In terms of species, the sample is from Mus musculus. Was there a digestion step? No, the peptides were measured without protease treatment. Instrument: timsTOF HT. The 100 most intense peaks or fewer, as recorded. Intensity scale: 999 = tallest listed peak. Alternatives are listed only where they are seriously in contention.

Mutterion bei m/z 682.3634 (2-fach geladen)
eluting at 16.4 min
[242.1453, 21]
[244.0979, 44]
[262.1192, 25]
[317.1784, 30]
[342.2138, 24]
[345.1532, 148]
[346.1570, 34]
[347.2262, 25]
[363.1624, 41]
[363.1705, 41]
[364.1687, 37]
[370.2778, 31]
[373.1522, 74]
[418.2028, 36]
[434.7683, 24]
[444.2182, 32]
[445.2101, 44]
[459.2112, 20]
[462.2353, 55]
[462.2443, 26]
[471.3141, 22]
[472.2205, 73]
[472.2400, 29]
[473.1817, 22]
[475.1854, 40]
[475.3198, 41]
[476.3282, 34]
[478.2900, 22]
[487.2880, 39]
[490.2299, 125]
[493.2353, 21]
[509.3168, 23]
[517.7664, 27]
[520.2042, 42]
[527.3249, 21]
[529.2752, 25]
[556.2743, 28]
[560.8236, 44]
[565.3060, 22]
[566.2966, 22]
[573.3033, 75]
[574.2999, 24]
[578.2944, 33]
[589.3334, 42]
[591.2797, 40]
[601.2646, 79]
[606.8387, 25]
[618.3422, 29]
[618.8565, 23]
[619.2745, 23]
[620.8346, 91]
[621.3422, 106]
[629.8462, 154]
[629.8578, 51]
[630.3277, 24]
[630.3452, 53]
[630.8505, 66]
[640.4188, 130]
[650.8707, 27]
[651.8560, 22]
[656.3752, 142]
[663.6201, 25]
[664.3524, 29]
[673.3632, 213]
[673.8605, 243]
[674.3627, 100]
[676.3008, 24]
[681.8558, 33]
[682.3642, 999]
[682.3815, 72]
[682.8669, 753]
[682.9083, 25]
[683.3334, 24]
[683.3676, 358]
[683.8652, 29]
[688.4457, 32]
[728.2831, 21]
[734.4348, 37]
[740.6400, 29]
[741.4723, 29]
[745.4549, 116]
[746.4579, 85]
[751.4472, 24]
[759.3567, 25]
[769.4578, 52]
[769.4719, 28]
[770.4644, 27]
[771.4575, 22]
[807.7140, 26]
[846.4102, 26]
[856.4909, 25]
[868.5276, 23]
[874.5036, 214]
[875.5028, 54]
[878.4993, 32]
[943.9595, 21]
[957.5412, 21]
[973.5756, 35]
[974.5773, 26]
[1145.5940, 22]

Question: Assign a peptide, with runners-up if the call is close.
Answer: EGGFVEGVNKKLS
Estimated confidence: very strong, 99%

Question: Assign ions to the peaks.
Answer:
682.3642	precursor++
682.8669	precursor++ isotope
683.3676	precursor++ 2nd isotope
673.8605	precursor-NH3++
874.5036	y8
673.3632	precursor-H2O++
629.8462	b12++
490.2299	b5
745.4549	y7
621.3422	b12-NH3++
674.3627	precursor-NH3++ isotope
620.8346	b12-H2O++
746.4579	y7 isotope
601.2646	b6-H2O
573.3033	b11++
373.1522	b4-H2O
472.2205	b5-H2O
630.8505	b12++ 2nd isotope
462.2353	a5
875.5028	y8 isotope
630.3452	b12++ isotope
560.8236	y10++
244.0979	b3
589.3334	y11++
475.3198	y4
591.2797	a6
487.2880	y9++
973.5756	y9
688.4457	y6
683.8652	precursor++ 3rd isotope
974.5773	y9 isotope
856.4909	y8-H2O
262.1192	internal-GGF
347.2262	y3
342.2138	internal-VNK
676.3008	b7
619.2745	b6
478.2900	y9-H2O++
1145.5940	b11

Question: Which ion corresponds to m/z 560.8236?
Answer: mz=560.8236; ion=y10++; description=the last 10 residues (FVEGVNKKLS), charge 2+

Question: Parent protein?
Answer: Bile salt-activated lipase (Cel, Q64285), residues 29 to 41.

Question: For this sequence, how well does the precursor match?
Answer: The error is -1.5 ppm relative to the theoretical m/z of 682.3644.

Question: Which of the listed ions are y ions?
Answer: y3, y4, y6, y7, y8, y9, y10 and y11.